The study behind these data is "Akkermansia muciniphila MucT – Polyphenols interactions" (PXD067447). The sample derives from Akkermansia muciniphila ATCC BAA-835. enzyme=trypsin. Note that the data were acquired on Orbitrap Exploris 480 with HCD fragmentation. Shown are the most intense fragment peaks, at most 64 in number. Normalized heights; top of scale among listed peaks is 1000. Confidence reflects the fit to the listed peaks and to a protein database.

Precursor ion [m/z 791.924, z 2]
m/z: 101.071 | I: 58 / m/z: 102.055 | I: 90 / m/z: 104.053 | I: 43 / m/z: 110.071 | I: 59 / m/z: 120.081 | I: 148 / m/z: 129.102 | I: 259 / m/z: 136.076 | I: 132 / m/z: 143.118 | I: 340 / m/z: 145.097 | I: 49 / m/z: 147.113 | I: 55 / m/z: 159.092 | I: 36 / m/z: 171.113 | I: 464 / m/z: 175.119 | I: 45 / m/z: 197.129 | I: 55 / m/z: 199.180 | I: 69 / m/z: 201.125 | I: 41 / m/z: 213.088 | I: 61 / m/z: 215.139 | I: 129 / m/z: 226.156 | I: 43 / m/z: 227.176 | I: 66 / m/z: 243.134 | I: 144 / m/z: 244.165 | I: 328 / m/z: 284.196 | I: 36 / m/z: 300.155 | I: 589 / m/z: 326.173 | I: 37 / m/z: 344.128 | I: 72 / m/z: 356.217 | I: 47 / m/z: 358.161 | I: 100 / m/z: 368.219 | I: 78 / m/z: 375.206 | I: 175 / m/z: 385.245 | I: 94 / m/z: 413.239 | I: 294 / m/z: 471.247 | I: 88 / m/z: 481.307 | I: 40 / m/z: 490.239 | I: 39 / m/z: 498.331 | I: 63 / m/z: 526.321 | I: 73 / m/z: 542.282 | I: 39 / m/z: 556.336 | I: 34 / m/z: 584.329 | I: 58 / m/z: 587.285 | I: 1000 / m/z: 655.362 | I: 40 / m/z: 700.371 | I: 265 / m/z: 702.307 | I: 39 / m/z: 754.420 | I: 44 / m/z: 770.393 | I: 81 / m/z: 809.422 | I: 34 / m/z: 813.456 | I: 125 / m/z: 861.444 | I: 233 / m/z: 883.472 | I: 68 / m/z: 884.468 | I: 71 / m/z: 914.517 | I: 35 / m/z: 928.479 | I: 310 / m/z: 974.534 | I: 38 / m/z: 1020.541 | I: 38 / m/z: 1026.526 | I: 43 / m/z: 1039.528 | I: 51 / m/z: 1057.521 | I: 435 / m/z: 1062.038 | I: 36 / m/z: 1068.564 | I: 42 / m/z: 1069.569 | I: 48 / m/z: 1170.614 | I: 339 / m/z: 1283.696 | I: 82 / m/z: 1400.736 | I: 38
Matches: {"GLEILEDLLPDMPK": 0.99}
Modified residues: none
Monoisotopic mass: 1581.8324 Da
Intensity explained: 80%
Backbone bonds with an ion: 12 of 13
Source protein: Orotidine-5'-phosphate decarboxylase (Amuc_1223, B2URG3)
Protein positions: 71-84
Taxon: Akkermansia muciniphila
Order taken from the database: G1-L2
What each peak is: 587.285 is y5 | 300.155 is b3 | 171.113 is b2 | 1057.521 is y9 | 143.118 is a2 | 1170.614 is y10 | 244.165 is y2 | 928.479 is y8 | 413.239 is b4 | 700.371 is y6 | 129.102 is y1-H2O | 375.206 is y3 | 243.134 is internal-LE | 215.139 is internal-LE-CO | 813.456 is y7 | 358.161 is internal-LED | 385.245 is a4 | 102.055 is immonium E | 471.247 is internal-ILED | 1283.696 is y11 | 770.393 is b7 | 526.321 is b5 | 344.128 is internal-PDM | 884.468 is b8 iso1 | 199.180 is internal-IL-CO | 883.472 is b8 | 227.176 is internal-IL | 498.331 is a5 | 213.088 is internal-PD | 147.113 is y1 | 356.217 is internal-LEI | 104.053 is immonium M | 226.156 is y2-H2O | 655.362 is b6 | 490.239 is y4 | 326.173 is internal-LPD